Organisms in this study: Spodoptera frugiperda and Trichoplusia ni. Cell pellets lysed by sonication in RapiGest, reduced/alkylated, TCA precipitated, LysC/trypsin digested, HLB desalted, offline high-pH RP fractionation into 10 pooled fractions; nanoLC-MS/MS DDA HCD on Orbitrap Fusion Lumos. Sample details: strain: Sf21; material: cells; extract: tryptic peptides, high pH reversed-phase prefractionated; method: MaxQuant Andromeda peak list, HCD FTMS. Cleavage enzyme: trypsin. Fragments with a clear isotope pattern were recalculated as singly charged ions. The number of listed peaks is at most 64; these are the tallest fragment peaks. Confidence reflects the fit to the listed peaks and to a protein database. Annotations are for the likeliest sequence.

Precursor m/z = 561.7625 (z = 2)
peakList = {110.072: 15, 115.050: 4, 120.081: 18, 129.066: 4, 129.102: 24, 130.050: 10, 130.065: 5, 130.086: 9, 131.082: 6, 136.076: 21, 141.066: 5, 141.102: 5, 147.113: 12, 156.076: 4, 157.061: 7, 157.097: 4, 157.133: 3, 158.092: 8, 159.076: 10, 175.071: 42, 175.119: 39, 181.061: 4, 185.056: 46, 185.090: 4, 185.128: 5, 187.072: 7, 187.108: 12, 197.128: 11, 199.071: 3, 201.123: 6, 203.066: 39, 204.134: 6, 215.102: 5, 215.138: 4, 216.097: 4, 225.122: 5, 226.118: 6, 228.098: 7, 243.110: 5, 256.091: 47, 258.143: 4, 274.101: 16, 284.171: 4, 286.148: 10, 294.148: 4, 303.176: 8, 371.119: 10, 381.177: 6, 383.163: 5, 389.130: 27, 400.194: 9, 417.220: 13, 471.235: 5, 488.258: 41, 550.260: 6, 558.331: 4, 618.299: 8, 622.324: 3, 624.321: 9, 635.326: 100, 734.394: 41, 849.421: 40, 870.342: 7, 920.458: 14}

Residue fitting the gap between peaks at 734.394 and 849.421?
Subtraction gives 115.027, which matches the residue mass of aspartate (D) (115.027).

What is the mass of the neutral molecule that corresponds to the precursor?
A neutral mass of 1121.510 Da follows from (m/z − 1.00728) × 2.

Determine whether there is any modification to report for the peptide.
No modification to report.

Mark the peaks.
175.119 [y1+], 303.176 [y2+], 417.220 [y3+], 488.258 [y4+], 635.326 [y5+], 734.394 [y6+], 849.421 [y7+], 920.458 [y8+], 203.066 [b2+], 274.101 [b3+], 389.130 [b4+], 158.092 [y1-NH3+], 286.148 [y2-NH3+], 400.194 [y3-NH3+], 471.235 [y4-NH3+], 618.299 [y5-NH3+], 185.056 [b2-H2O+], 256.091 [b3-H2O+], 371.119 [b4-H2O+], 175.071 [a2+], 131.082 [int. SA-CO], 141.066 [int. SA-H2O], 159.076 [int. SA], 187.072 [int. AD], 187.108 [int. DV-CO], 215.102 [int. DV], 243.110 [int. NQ], 120.081 [imm F]

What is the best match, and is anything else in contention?
DSADVFANQR
P(correct): 0.99

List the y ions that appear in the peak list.
y1, y2, y3, y4, y5, y6, y7 and y8.

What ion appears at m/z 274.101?
The ion at m/z 274.101 is b3+, corresponding to the first 3 residues (DSA), charge 1+.

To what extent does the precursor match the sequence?
Calc. m/z 561.7624, error +0.3 ppm.